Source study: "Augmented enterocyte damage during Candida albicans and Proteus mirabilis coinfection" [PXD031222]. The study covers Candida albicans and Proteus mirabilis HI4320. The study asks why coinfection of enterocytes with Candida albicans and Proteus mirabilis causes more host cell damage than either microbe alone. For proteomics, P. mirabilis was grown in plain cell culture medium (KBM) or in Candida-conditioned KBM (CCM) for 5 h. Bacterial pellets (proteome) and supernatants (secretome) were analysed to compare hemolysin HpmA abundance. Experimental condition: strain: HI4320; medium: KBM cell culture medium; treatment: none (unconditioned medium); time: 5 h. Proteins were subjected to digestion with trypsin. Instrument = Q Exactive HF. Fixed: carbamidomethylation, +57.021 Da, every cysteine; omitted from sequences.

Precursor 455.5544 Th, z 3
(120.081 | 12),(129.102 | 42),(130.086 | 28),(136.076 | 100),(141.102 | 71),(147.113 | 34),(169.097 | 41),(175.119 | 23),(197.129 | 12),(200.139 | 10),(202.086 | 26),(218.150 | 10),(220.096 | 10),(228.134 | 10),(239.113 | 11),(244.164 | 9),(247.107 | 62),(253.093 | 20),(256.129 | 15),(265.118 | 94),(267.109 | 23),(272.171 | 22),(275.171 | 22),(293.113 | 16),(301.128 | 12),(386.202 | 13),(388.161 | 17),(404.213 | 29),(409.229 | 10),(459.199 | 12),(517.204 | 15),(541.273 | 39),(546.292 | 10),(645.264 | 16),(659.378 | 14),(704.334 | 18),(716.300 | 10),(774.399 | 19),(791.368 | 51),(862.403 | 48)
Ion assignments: 129.102 y1-H2O, 130.086 y1-NH3, 136.076 immonium Y, 141.102 PA-CO internal, 147.113 y1, 169.097 PA internal, 200.139 y2-H2O, 218.150 y2, 239.113 HE-CO internal, 256.129 PAS internal, 265.118 a2, 267.109 HE internal, 275.171 y3, 293.113 b2, 301.128 YH internal, 386.202 y4-H2O, 388.161 SYH internal, 404.213 y4, 459.199 ASYH internal, 517.204 SYHE internal, 541.273 y5, 704.334 y6, 791.368 y7, 862.403 y8
Best hit: EYLPASYHEGAK
P(correct): 99%
Modifications: none
Theoretical neutral mass: 1363.6408 Da
Error: +0.4 ppm
Share of listed intensity explained: 73%
Bond coverage: 9 of 11
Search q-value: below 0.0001
From protein: Aldehyde-alcohol dehydrogenase (adhE, B4EXR9)
Residues: 684-695
Neutral mass: 1363.641 Da
Order not shown by the fragments: E1-Y2, L3-P4